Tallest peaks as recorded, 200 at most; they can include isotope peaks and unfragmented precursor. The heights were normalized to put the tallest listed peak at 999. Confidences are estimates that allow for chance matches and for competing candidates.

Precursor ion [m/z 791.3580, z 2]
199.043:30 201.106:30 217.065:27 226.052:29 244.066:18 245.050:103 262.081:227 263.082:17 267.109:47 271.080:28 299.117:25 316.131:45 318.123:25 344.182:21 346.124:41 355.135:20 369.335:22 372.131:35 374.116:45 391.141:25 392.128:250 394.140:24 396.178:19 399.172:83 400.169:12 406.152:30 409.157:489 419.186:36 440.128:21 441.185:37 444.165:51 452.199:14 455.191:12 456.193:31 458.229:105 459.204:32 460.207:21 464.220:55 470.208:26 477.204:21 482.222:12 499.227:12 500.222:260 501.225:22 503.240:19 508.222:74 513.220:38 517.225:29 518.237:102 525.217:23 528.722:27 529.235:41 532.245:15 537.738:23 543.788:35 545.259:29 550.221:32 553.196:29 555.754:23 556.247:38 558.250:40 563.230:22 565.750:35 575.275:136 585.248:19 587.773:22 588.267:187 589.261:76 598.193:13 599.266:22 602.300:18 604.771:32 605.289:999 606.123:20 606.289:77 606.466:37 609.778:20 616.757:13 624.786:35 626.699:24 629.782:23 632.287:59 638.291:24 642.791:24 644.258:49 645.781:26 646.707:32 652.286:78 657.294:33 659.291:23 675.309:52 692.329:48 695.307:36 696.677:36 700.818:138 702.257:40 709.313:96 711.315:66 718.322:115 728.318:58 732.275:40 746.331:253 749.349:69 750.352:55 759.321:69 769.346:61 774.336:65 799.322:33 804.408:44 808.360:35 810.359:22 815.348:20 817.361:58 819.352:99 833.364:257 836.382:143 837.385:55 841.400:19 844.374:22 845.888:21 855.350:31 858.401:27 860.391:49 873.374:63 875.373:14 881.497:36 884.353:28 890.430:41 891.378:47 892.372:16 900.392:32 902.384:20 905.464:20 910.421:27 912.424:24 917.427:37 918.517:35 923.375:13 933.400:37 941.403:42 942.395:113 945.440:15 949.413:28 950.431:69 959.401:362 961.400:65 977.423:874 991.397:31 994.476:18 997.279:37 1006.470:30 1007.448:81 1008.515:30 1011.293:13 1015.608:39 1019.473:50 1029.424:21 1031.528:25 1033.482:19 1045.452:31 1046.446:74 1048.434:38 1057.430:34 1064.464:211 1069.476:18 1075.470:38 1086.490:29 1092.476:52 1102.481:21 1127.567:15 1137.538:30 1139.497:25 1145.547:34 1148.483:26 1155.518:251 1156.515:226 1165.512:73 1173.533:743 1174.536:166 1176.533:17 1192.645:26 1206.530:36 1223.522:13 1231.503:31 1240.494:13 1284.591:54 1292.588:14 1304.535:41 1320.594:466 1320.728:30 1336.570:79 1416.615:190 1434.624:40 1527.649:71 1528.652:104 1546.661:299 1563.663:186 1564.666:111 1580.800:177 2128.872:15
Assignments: 605.289 y5, 692.329 y6 +S, 749.349 y7 +G, 836.382 y8 +S, 950.431 y9 +N, 1007.448 y10 +G, 1064.464 y11 +G, 1165.512 y12 +T, 518.237 b5, 575.275 b6 +G, 632.287 b7 +G, 746.331 b8 +N, 833.364 b9 +S, 977.423 b11 +GS, 1173.533 b13 +PV, 1320.594 b14 +F, 1434.624 b15 +N, 588.267 y5-NH3, 675.309 y6-NH3, 819.352 y8-NH3, 933.400 y9-NH3, 1046.446 y11-H2O, 1148.483 y12-NH3, 1336.570 y14-NH3, 728.318 b8-H2O, 815.348 b9-H2O, 873.374 b10-NH3, 959.401 b11-H2O, 1057.430 b12-NH3, 1155.518 b13-H2O, 1416.615 b15-H2O, 1145.547 a13, 606.289 y5 13C, 750.352 y7 13C, 837.385 y8 13C, 1156.515 b13-H2O 13C, 1174.536 b13 13C
Peptide: DLSTTGGNSGSPVFNE, 99%
Chemical formula: C65H100N18O28; Theoretical neutral mass: 1580.6954 Da; Precursor mass error: +3.8 ppm; Intensity explained: 48%; Cleavages seen: 11 of 15; From protein: Glutamyl endopeptidase (sspA, P0C1U8); Residues: 229-244; Neutral mass: 1580.701 Da; Specificity: one end was not made by the enzyme; Stretches of unproven order: D1-T4, P12-V13

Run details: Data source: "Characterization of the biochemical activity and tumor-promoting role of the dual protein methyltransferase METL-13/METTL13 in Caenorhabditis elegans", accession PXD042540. Sample source (organism): Caenorhabditis elegans. The study tests whether the C. elegans METTL13 ortholog METL-13 methylates elongation factor EEF-1A at the N-terminal G2 and at K55, as the human enzyme does. EEF-1A was enriched from wild-type and metl-13(tm6870) mutant worm extracts, and its methylation was measured by LC-MS/MS. Proteins were cut into peptides with Glu-C.